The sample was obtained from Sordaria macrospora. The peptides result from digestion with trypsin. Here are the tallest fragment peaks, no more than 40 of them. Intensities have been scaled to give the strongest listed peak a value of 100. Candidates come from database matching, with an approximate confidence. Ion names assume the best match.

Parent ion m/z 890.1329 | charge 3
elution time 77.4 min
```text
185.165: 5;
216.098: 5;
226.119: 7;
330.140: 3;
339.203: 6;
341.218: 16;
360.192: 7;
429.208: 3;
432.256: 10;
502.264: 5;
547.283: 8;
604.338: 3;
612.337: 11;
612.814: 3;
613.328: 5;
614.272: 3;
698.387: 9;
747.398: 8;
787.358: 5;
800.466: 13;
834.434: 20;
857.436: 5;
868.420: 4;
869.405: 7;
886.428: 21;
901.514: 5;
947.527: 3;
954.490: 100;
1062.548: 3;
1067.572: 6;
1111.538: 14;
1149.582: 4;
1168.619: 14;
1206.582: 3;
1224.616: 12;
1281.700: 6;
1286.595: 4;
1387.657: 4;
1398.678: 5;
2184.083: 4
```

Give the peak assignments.
m/z 341.22: y(3)
m/z 612.34: y(6)
m/z 857.44: y(9)
m/z 954.49: y(10)
m/z 1067.57: y(11)
m/z 1168.62: y(12)
m/z 1281.70: y(13)
m/z 216.10: b(2)
m/z 330.14: b(4)
m/z 429.21: b(5)
m/z 787.36: b(9)
m/z 886.43: b(10)
m/z 1111.54: b(12)
m/z 1224.62: b(13)
m/z 868.42: b(10)-H2O
m/z 869.41: b(10)-NH3
m/z 226.12: internal-PQ
m/z 339.20: internal-PQL
m/z 502.26: internal-PQLY

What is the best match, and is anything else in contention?
NTGGVTGAEVPQLYITLPSSAPSSPPK, almost certain
Probable second peptide in the scan: VIAWQHYNESGIYQEWTSSQSDISSIDGLSR, 4+, precursor 889.92. Ions: y(4) 432.26, y(5) 547.28, y(7) 747.40, y(8) 834.43, y(10) 1062.55, y(11) 1149.58, b(12) 1398.68